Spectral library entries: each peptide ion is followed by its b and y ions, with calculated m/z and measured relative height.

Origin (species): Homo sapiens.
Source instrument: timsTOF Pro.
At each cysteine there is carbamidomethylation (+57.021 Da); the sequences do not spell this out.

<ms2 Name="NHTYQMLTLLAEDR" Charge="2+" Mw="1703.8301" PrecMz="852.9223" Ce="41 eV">
<mz_array>252.109 290.146 353.157 419.188 490.226 516.220 603.310 644.279 716.394 775.319 817.441 888.403 930.525 989.451 1061.566 1189.625 1286.656 1352.688 1530.726</mz_array>
<intensity_array>100 64 23 88 60 78 52 53 79 49 64 68 59 52 50 51 52 40 31</intensity_array>
<annotation>"b2+" "y2+" "b3+" "y3+" "y4+" "b4+" "y5+" "b5+" "y6+" "b6+" "y7+" "b7+" "y8+" "b8+" "y9+" "y10+" "b11+" "y11+" "b13+"</annotation>
</ms2>

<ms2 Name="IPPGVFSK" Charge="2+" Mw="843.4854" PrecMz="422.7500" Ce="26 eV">
<mz_array>234.145 365.218 381.213 480.282 537.303 634.356 731.409</mz_array>
<intensity_array>42 32 75 31 38 100 36</intensity_array>
<annotation>"y2+" "b4+" "y3+" "y4+" "y5+" "y6+" "y7+"</annotation>
</ms2>

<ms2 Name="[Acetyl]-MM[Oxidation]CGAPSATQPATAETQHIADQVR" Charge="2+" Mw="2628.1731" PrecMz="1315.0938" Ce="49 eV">
<mz_array>517.273 538.146 609.183 1067.559 1196.602 1536.776</mz_array>
<intensity_array>93 100 91 79 58 61</intensity_array>
<annotation>"y4+" "b4+" "b5+" "y9+" "y10+" "y14+"</annotation>
</ms2>

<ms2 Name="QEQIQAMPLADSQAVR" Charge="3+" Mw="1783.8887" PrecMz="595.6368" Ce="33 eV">
<mz_array>386.167 499.251 544.282 560.315 627.310 675.342 698.347 746.379 764.401 829.387 859.463 956.516</mz_array>
<intensity_array>49 53 36 66 28 44 52 100 60 39 46 89</intensity_array>
<annotation>"b3+" "b4+" "y10++" "y5+" "b5+" "y6+" "b6+" "y7+" "y14++" "b7+" "y8+" "y9+"</annotation>
</ms2>

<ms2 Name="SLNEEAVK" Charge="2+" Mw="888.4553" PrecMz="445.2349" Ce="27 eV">
<mz_array>246.181 315.166 317.218 446.261 573.251 575.304 644.289 689.346 802.430</mz_array>
<intensity_array>34 26 61 36 23 56 36 100 33</intensity_array>
<annotation>"y2+" "b3+" "y3+" "y4+" "b5+" "y5+" "b6+" "y6+" "y7+"</annotation>
</ms2>

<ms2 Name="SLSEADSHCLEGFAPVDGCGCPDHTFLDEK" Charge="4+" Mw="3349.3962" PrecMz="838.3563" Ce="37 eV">
<mz_array>276.155 504.266 551.264 615.259 631.280 643.770 651.335 717.304 739.806 752.383 768.316 827.353 889.441 923.890 959.409 987.384 1004.468 1032.943 1061.454 1100.468 1101.521 1125.975 1182.517 1229.510 1261.552 1286.532 1318.573 1433.600 1478.604</mz_array>
<intensity_array>24 71 79 73 63 59 36 75 76 36 58 42 31 79 100 60 67 37 49 24 67 16 47 13 5 16 36 26 19</intensity_array>
<annotation>"y2+" "y4+" "y9++" "b11++" "y10++" "b12++" "y5+" "b13++" "y12++" "y6+" "y13++" "b8+" "y7+" "y16++" "y17++" "b9+" "y8+" "y18++" "y19++" "b10+" "y9+" "y20++" "y21++" "b11+" "y10+" "b12+" "y11+" "b13+" "y12+"</annotation>
</ms2>

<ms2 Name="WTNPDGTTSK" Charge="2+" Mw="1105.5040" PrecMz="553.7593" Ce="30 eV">
<mz_array>234.145 288.134 493.262 608.289 705.341 819.384 920.432</mz_array>
<intensity_array>55 100 6 63 40 47 67</intensity_array>
<annotation>"y2+" "b2+" "y5+" "y6+" "y7+" "y8+" "y9+"</annotation>
</ms2>

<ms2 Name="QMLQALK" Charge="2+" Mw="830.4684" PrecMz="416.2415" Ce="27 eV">
<mz_array>331.234 373.190 459.293 501.249 572.377 703.417</mz_array>
<intensity_array>48 52 30 31 100 33</intensity_array>
<annotation>"y3+" "b3+" "y4+" "b4+" "y5+" "y6+"</annotation>
</ms2>

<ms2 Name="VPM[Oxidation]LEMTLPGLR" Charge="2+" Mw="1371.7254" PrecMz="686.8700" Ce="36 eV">
<mz_array>442.277 555.361 586.291 656.409 787.449 916.492 931.463 1029.576 1085.537 1176.612</mz_array>
<intensity_array>56 100 49 64 62 45 82 54 25 29</intensity_array>
<annotation>"y4+" "y5+" "b5+" "y6+" "y7+" "y8+" "b8+" "y9+" "b10+" "y10+"</annotation>
</ms2>

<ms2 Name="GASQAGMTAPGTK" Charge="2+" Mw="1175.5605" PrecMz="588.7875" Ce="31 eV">
<mz_array>344.156 402.235 574.320 705.360 762.381 775.340 833.419 1048.509</mz_array>
<intensity_array>74 52 71 30 100 38 43 40</intensity_array>
<annotation>"b4+" "y4+" "y6+" "y7+" "y8+" "b9+" "y9+" "y11+"</annotation>
</ms2>

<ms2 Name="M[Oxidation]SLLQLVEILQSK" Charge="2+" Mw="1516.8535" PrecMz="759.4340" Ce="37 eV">
<mz_array>348.159 461.243 475.287 702.385 717.414 801.454 816.483 929.567 1057.625 1170.709 1284.723</mz_array>
<intensity_array>87 49 100 33 56 45 56 81 54 52 33</intensity_array>
<annotation>"b3+" "b4+" "y4+" "b6+" "y6+" "b7+" "y7+" "y8+" "y9+" "y10+" "b11+"</annotation>
</ms2>

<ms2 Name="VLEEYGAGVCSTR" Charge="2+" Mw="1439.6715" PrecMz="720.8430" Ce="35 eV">
<mz_array>213.160 342.202 471.245 523.229 622.298 634.308 679.319 691.330 750.356 807.378 918.457 970.441 1099.484 1228.526</mz_array>
<intensity_array>86 72 52 80 43 72 55 38 46 100 8 50 60 38</intensity_array>
<annotation>"b2+" "b3+" "b4+" "y4+" "y5+" "b5+" "y6+" "b6+" "y7+" "y8+" "b9+" "y9+" "y10+" "y11+"</annotation>
</ms2>

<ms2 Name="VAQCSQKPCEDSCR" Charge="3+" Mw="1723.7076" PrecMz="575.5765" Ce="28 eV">
<mz_array>537.209 666.251 674.293 713.779 813.327 826.282 923.335</mz_array>
<intensity_array>19 30 49 61 100 33 23</intensity_array>
<annotation>"y4+" "y5+" "b6+" "y11++" "y13++" "y6+" "y7+"</annotation>
</ms2>